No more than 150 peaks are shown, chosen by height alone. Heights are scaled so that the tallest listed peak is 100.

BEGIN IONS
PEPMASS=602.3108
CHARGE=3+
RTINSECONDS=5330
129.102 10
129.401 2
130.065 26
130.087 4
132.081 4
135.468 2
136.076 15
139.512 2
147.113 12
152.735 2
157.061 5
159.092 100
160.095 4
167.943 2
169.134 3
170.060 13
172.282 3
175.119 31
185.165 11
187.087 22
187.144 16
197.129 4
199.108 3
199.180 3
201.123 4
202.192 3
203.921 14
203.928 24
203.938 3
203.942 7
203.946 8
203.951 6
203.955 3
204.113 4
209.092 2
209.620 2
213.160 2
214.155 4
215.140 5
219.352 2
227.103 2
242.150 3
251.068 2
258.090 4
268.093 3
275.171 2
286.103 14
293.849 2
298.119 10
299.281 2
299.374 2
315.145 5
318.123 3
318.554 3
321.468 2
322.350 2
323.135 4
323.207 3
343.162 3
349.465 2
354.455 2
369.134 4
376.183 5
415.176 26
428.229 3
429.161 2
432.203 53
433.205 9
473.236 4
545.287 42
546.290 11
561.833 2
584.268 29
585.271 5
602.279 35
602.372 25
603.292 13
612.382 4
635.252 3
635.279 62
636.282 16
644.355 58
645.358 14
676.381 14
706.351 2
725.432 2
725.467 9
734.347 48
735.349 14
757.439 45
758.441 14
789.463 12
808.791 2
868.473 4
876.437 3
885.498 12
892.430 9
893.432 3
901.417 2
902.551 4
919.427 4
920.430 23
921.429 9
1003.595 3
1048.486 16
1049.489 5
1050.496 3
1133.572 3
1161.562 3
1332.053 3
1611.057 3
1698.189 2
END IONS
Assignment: FRDTDVWQLVLPC[Carbamidomethyl]R (confidence 99%)
Chemical formula: C81H125N23O22S
Error: +0.9 ppm
Bonds covered: 8 of 13
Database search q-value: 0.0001
Residues whose order the peaks leave open: F1-D5, P12-C13
Peak identities:
175.12: y1 +R
432.20: y3 +PC[Carbamidomethyl]
545.29: y4 +L
644.36: y5 +V
757.44: y6 +L
885.50: y7 +Q
635.28: b5
734.35: b6 +V
920.43: b7 +W
1048.49: b8 +Q
1161.56: b9 +L
318.12: y2-NH3
415.18: y3-NH3
868.47: y7-NH3
706.35: a6
892.43: a7
1133.57: a9
185.17: int(LV-CO)
213.16: int(LV)
214.16: int(QL-CO)
242.15: int(QL)
258.09: int(PC[Carbamidomethyl])
315.15: int(WQ)
428.23: int(WQL)
159.09: imm(W)
160.10: imm(W) 13C
433.21: y3 13C
546.29: y4 13C
636.28: b5 13C
645.36: y5 13C
735.35: b6 13C
758.44: y6 13C
893.43: a7 13C
921.43: b7 13C
1049.49: b8 13C
1050.50: b8 13C2

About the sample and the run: For digestion, trypsin was used. The measurements were made on Q Exactive.